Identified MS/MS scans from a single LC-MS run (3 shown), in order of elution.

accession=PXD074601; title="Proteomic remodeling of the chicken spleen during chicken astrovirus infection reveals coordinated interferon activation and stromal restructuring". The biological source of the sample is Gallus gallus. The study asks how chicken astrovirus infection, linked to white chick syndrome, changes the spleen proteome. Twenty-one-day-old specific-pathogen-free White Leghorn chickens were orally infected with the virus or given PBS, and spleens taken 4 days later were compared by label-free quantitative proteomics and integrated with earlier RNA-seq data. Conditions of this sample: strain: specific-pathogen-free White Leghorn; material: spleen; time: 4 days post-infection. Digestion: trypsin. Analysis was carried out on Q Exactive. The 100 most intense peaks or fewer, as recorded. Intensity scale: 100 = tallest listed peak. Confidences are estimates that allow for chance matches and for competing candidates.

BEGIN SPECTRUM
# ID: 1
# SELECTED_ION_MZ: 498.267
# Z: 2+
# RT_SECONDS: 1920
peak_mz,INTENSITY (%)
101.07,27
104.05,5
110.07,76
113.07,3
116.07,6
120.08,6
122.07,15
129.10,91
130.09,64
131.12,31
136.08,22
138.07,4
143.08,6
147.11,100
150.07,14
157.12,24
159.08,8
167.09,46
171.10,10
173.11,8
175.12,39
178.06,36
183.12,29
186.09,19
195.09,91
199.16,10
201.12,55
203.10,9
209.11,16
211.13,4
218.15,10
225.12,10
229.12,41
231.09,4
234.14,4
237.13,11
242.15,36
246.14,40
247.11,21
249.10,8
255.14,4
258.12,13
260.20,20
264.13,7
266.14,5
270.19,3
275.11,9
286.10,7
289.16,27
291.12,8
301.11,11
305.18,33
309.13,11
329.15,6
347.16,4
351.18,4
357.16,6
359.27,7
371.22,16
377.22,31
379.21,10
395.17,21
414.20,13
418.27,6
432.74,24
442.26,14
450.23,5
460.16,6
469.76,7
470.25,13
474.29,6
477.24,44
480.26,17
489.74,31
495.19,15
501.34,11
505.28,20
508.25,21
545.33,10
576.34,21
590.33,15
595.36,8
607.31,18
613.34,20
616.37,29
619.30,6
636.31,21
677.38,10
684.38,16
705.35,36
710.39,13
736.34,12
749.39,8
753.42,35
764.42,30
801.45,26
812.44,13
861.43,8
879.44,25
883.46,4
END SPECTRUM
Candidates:
1. LDSTASISAK with an M+3 precursor	0.90
Formula: C41H73N11O17
Matched intensity: 21%
Protein match: Non-selective voltage-gated ion channel VDAC2 (VDAC2, A0A8V0ZPZ5)
Residues: 278-287
Neutral mass: 994.519 Da (M+3 peak)
Fragment ions: y1-NH3 130.09 | y1 147.11 | a2 201.12 | y2 218.15 | b2 229.12 | y3 305.18 | internal STAS 347.16 | y4 418.27 | y6 576.34 | y7 677.38 | y8 764.42 | y9-H2O 861.43 | y9 879.44

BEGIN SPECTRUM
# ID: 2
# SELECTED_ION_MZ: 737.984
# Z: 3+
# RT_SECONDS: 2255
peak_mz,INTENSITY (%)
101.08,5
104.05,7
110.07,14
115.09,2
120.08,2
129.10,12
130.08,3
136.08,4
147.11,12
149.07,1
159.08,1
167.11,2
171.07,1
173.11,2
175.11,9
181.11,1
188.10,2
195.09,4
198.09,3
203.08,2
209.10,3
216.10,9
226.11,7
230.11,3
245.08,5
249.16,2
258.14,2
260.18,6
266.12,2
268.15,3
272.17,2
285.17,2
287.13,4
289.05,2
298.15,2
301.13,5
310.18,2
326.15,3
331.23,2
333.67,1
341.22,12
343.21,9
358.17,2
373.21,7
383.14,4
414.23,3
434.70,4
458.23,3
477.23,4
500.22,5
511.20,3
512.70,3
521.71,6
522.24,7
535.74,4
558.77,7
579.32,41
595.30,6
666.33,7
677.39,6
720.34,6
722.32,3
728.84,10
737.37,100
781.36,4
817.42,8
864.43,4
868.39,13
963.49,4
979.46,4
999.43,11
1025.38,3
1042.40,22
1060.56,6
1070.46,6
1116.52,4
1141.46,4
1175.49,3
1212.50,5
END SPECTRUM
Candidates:
1. QRPEEDDGDVAMSDAHDAPR with an M+1 precursor	0.99
Formula: C87H135N29O37S
Matched intensity: 28%
Protein match: Nuclear RNA export factor 1 (NXF1, A0A8V0X1Y3)
Residues: 180-199
Neutral mass: 2210.930 Da (M+1 peak)
Fragment ions: immonium M 104.05 | immonium H 110.07 | y2 272.17 | b2 285.17 | y5^2 298.15 | y6^2 333.67 | y3 343.21 | y8^2 434.70 | y4 458.23 | y9^2 500.22 | b9-H2O^2 512.70 | b9^2 521.71 | y10^2 535.74 | y5 595.30 | y6 666.33 | y7 781.36 | y8 868.39 | y9 999.43 | b9-NH3 1025.38 | b9 1042.40 | y10 1070.46 | b10 1141.46 | b11 1212.50

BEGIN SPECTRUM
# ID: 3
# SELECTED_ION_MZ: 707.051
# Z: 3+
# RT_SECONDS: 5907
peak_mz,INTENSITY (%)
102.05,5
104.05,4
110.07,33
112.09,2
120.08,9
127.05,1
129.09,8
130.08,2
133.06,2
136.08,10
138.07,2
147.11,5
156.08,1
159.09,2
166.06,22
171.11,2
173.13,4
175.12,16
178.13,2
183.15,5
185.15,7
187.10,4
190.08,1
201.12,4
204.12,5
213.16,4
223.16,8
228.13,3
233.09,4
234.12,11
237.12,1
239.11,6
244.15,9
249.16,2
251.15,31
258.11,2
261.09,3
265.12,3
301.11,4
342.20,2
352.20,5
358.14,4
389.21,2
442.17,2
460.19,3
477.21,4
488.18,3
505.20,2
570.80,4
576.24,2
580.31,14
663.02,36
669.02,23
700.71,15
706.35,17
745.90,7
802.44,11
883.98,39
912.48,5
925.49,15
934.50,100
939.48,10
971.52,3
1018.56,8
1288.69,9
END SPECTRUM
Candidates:
1. IHTYLQSTRPIIDLYER with an M+1 precursor	0.90
Formula: C96H152N26O28
Matched intensity: 59%
Neutral mass: 2118.131 Da (M+1 peak)
Fragment ions: immonium E 102.05 | immonium H 110.07 | immonium R-NH3 112.09 | immonium Y 136.08 | y1 175.12 | a2 223.16 | internal TY-CO 237.12 | internal HT 239.11 | b2 251.15 | internal TY 265.12 | internal IID 342.20 | b3 352.20 | y4 580.31 | y16^3 669.02 | prec-H2O^3 700.71 | y12^2 745.90 | y13^2 802.44 | y14^2 883.98 | y15-H2O^2 925.49 | y15^2 934.50 | y8 1018.56